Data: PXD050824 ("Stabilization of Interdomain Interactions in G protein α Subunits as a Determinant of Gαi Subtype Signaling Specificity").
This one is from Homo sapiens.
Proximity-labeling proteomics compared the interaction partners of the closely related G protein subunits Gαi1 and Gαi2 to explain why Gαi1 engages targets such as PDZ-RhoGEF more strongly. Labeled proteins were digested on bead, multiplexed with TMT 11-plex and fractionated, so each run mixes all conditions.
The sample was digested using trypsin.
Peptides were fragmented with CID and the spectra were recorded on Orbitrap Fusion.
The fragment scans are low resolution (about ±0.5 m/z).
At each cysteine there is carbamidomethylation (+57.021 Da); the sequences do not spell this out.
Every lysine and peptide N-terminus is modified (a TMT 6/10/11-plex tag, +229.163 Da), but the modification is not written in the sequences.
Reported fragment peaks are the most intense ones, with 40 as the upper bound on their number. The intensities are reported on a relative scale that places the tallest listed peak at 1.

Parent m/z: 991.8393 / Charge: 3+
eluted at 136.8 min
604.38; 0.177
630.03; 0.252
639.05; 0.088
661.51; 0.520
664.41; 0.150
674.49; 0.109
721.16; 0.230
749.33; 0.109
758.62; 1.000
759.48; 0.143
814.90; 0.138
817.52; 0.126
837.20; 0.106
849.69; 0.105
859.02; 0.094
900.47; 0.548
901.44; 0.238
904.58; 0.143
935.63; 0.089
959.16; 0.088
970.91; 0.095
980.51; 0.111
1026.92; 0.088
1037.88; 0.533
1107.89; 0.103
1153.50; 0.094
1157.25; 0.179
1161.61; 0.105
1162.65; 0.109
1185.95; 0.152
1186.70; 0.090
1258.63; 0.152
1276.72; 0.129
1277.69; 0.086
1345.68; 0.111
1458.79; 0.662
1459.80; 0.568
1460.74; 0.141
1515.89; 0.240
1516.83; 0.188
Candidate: ESGFSYPNFSLPAAN(deam)GLSSGVGGGGGK
ID confidence: good
Mods: deamidation on N15
Formula: C126[13C]8H203N31[15N]2O43
Monoisotopic mass: 2972.4922 Da
Precursor mass error: +1.3 ppm
Backbone bonds with an ion: 14 of 26
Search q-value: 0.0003
Protein match: Nuclear pore complex protein Nup153 (NUP153, P49790)
Species: Homo sapiens
Residues the ladder does not order: E1-F4, S5-Y6, P7-F9, P12-A13, L17-S18, G23-K27
Matched peaks:
604.38 → y5
630.03 → y13-H2O++ or b9++
639.05 → y13++
661.51 → y6
674.49 → y14++
758.62 → y16++
814.90 → y17++
817.52 → y8
849.69 → b14++ or y18-H2O++
900.47 → b6
901.44 → b6 M+1
904.58 → y9
935.63 → b16++
1037.88 → y21++
1107.89 → b20++
1157.25 → b21++
1161.61 → y12
1162.65 → y23++
1185.95 → b22++
1258.63 → b9
1276.72 → y13
1277.69 → y13 M+1
1345.68 → b10
1458.79 → b11
1459.80 → b11 M+1
1515.89 → y16
1516.83 → y16 M+1